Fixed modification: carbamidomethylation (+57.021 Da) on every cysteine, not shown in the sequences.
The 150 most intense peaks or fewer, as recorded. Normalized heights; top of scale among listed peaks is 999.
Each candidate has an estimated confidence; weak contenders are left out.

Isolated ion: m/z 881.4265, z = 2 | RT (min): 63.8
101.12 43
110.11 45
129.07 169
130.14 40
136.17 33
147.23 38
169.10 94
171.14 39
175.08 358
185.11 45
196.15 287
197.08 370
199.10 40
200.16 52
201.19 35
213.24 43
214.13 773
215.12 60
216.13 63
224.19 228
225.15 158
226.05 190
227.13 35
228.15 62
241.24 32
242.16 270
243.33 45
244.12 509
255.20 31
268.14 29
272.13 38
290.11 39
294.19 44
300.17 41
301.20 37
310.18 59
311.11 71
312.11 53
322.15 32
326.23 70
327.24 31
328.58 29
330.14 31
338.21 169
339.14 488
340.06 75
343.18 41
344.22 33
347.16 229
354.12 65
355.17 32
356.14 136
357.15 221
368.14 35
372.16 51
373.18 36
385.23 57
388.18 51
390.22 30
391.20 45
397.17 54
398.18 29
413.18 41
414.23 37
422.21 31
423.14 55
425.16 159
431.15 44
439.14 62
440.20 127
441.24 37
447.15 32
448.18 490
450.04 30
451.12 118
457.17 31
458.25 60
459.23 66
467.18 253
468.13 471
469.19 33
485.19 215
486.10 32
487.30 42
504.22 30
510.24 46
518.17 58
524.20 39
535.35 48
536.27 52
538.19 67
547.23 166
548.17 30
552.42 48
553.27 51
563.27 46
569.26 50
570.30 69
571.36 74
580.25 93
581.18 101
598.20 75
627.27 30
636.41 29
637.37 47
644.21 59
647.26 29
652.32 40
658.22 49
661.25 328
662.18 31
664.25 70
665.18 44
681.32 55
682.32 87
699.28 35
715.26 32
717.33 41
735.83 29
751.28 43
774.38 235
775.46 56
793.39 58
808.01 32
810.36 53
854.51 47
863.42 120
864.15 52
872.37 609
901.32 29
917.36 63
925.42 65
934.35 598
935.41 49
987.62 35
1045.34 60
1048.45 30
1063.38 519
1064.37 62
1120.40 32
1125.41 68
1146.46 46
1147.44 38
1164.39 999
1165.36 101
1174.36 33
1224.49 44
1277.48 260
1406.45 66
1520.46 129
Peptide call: QINELTECLNVTGDR
Match confidence: 99%
Elemental formula: C71H120N22O28S
Monoisotopic mass: 1760.8363 Da
Error: +1.2 ppm
Intensity explained: 58%
From protein: Uncharacterized protein (SPN3US_0214, G5DEV7)
Residues: 228-242
Taxon: Salmonella phage
Interpreted peaks: 175.08: y1; 290.11: y2; 347.16: y3; 448.18: y4; 547.23: y5; 661.25: y6; 774.38: y7; 934.35: y8; 1063.38: y9; 1164.39: y10; 1277.48: y11; 1520.46: y13; 242.16: b2; 356.14: b3; 485.19: b4; 598.20: b5; 699.28: b6; 272.13: y2-H2O; 330.14: y3-NH3; 431.15: y4-NH3; 644.21: y6-NH3; 917.36: y8-NH3; 1146.46: y10-H2O; 224.19: b2-H2O; 338.21: b3-H2O; 339.14: b3-NH3; 467.18: b4-H2O; 580.25: b5-H2O; 581.18: b5-NH3; 681.32: b6-H2O; 682.32: b6-NH3; 810.36: b7-H2O; 101.12: a1; 214.13: a2; 457.17: a4; 570.30: a5; 468.13: b4-NH3 or y8++; 872.37: parent-H2O++; 486.10: b4 13C; 548.17: y5 13C; 662.18: y6 13C; 775.46: y7 13C; 935.41: y8 13C; 1064.37: y9 13C; 1165.36: y10 13C

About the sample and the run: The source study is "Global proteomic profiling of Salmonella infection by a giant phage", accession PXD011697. Source species: Salmonella phage SPN3US. Recorded for this sample: material: cells; medium: M9CA medium with glucose. The peptides result from digestion with trypsin. The data come from Orbitrap Fusion Lumos. Expect fragment mass errors of up to 0.5 m/z.